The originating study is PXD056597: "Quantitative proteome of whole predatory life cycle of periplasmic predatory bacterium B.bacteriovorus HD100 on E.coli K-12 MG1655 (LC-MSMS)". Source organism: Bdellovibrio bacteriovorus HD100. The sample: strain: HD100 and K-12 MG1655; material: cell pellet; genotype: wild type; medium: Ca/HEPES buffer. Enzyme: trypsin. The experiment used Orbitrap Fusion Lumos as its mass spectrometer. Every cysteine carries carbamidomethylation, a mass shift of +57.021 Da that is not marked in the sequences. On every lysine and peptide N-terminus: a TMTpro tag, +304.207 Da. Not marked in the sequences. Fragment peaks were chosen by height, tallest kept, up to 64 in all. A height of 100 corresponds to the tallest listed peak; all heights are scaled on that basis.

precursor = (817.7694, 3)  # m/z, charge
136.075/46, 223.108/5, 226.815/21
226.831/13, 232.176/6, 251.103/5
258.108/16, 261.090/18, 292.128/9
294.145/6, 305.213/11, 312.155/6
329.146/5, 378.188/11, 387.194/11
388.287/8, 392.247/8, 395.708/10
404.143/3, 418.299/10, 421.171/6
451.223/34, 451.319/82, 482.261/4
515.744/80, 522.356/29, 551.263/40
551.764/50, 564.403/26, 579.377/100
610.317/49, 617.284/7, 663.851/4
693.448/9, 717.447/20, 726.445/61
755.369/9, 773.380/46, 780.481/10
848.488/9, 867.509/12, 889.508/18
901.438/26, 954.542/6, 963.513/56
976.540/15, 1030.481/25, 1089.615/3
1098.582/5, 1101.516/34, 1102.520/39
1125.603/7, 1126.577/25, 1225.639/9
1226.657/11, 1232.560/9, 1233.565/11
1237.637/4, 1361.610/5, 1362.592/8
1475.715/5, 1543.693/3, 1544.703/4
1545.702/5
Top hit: LLGEMDYVTGNSSSELK [99%]
Formula: C94[13C]14H177N21[15N]4O36S | Share of listed intensity explained: 28% | Bonds covered: 13 of 16 | Protein match: DUF3299 domain-containing protein (Bd1108, Q6MNX1) | Species: Bdellovibrio bacteriovorus | Neutral mass: 2450.286 Da
Peaks accounted for: y1 +K = 451.319, y2 +L = 564.403, y3 +E = 693.448, y4 +S = 780.481, y5 +S = 867.509, y6 +S = 954.542, y8 +GN = 1125.603, y9 +T = 1226.657, b1 +L = 418.299, b4 +LGE = 717.447, b5 +M = 848.488, b6 +D = 963.513, b7 +Y = 1126.577, b8 +V = 1225.639, a7 = 1098.582, imm Y = 136.075, whole tag = 305.213
Likely also present: SMSYQEAMELSYFGAK, charge 3, m/z 817.41; its peaks: y2 = 522.356, y3 = 579.377, b3 = 610.317, y4 = 726.445, b4 = 773.380, y5 = 889.508, b5 = 901.438, y6 = 976.540, b6 = 1030.481, b7 = 1101.516, b8 = 1232.560, b9 = 1361.610